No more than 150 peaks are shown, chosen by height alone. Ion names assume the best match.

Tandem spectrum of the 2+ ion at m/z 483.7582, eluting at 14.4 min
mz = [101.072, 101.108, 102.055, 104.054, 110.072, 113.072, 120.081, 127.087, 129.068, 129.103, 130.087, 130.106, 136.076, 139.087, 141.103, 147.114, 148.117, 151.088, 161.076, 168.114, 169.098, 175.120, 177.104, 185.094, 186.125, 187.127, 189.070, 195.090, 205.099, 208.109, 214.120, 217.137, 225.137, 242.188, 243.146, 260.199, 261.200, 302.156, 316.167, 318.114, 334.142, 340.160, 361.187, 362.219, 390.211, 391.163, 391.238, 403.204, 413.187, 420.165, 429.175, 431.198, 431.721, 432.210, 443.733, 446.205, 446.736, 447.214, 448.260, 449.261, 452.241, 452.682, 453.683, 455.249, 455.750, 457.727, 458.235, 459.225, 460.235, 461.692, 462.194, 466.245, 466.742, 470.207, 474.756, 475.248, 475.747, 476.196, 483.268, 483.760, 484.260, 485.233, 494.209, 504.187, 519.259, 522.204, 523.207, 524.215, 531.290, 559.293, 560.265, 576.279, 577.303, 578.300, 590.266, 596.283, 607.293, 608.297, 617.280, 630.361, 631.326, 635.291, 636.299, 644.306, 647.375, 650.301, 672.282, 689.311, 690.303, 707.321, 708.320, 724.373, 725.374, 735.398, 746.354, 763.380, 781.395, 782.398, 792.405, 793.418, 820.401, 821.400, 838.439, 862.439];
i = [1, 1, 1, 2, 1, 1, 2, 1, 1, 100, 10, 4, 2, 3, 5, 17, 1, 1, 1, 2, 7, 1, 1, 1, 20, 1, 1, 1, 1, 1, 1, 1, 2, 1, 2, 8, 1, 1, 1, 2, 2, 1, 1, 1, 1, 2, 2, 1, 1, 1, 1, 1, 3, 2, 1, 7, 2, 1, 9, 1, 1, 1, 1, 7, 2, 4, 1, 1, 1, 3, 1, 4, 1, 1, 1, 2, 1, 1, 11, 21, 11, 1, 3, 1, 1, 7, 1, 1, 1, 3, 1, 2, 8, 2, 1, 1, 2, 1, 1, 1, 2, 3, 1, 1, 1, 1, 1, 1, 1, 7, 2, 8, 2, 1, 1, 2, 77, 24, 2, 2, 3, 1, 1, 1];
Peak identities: 101.108 immonium K, 102.055 immonium E, 104.054 immonium M, 120.081 immonium F, 129.103 y1-H2O, 130.087 y1-NH3, 130.106 y1-H2O isotope, 147.114 y1, 148.117 y1 isotope, 161.076 internal-GM-CO, 168.114 b2-H2O, 169.098 b2-NH3, 177.104 internal-GF-CO, 186.125 b2, 187.127 b2 isotope, 189.070 internal-GM, 205.099 internal-GF, 225.137 b3-H2O, 242.188 y2-H2O, 243.146 b3, 260.199 y2, 261.200 y2 isotope, 302.156 internal-GMI, 318.114 internal-EGM, 334.142 internal-GFE, 362.219 a4, 390.211 b4, 391.163 internal-GFEG, 391.238 y3, 431.198 internal-EGMI, 446.736 y8-NH3++, 448.260 y4, 449.261 y4 isotope, 455.249 y8++, 455.750 y8++ isotope, 474.756 prec-H2O++, 475.248 prec-NH3++, 475.747 prec-NH3++ isotope, 483.760 prec++, 484.260 prec++ isotope, 519.259 b5, 559.293 y5-H2O, 576.279 b6, 577.303 y5, 689.311 b7-H2O, 707.321 b7, 708.320 b7 isotope, 724.373 y6, 725.374 y6 isotope, 763.380 y7-H2O, 781.395 y7, 782.398 y7 isotope, 792.405 a8, 820.401 b8, 821.400 b8 isotope
Assignment: GKGFEGMIK (prob. 99%)
Elemental formula: C43H71N11O12S; Monoisotopic mass: 965.5004 Da; Share of listed intensity explained: 78%; Bond coverage: 8 of 8; Protein match: Large ribosomal subunit protein uL3 (rplC, A0A8S0WWA4); Observed mass: 965.502 Da

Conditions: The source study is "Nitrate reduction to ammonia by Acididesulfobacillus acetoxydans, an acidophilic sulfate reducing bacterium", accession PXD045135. Sample source (organism): Acididesulfobacillus acetoxydans. Sample conditions: strain: DSM 29876; material: cells; medium: anoxic basal medium with glycerol and yeast extract; time: mid-exponential phase; treatment: nitrate as electron acceptor (20 mM nitrate). The proteins were cleaved with trypsin. Note that the data were acquired on Orbitrap Exploris 480 with HCD fragmentation.